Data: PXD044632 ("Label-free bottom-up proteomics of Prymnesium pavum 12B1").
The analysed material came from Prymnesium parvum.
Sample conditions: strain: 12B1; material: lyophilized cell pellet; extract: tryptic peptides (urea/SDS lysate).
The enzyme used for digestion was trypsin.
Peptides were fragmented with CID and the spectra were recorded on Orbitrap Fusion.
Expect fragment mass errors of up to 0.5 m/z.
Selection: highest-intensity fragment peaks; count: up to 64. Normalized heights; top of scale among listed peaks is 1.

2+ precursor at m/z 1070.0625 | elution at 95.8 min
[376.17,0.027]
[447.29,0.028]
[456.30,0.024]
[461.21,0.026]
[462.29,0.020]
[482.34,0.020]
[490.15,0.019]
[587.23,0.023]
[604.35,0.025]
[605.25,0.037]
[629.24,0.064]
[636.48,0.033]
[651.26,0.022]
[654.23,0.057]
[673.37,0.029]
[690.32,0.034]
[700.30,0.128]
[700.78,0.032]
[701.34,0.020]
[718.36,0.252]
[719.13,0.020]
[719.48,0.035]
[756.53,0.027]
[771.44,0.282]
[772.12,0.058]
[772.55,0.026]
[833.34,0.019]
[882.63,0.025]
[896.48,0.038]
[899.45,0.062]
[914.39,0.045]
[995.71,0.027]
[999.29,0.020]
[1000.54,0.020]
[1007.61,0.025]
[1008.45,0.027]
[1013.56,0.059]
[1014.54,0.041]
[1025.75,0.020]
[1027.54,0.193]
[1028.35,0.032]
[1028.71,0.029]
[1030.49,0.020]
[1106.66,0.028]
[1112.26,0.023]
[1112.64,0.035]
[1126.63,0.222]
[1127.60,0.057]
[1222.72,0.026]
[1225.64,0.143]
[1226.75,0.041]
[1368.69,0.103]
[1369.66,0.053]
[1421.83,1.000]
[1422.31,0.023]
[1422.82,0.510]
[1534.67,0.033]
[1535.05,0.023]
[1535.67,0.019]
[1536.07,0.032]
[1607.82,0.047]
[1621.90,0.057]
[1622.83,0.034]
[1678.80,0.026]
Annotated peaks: 447.29 -> b4, 461.21 -> y4, 587.23 -> b6-18, 605.25 -> b6, 690.32 -> a7, 700.30 -> b7-18, 718.36 -> b7, 771.44 -> y8, 896.48 -> b9-18, 899.45 -> y9, 914.39 -> b9, 1013.56 -> b10, 1014.54 -> b10 iso1, 1027.54 -> y10, 1028.35 -> y10 iso1, 1112.64 -> b11, 1126.63 -> y11, 1127.60 -> y11 iso1, 1222.72 -> b12-18, 1225.64 -> y12, 1226.75 -> y12 iso1, 1368.69 -> b13, 1369.66 -> b13 iso1, 1421.83 -> y14, 1607.82 -> b16, 1621.90 -> y16, 1622.83 -> y16 iso1, 1678.80 -> b17
Peptide call: ALDM[Oxidation]ASLPVVVQQPAAAGAWK
Confidence: 99%
Matched intensity: 68% | Cleavages seen: 11 of 20 | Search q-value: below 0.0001 | Protein match: 40S ribosomal protein S17 (AB1Y20_008200, A0AB34IVW9) | Location: 154-174 | Species: Prymnesium parvum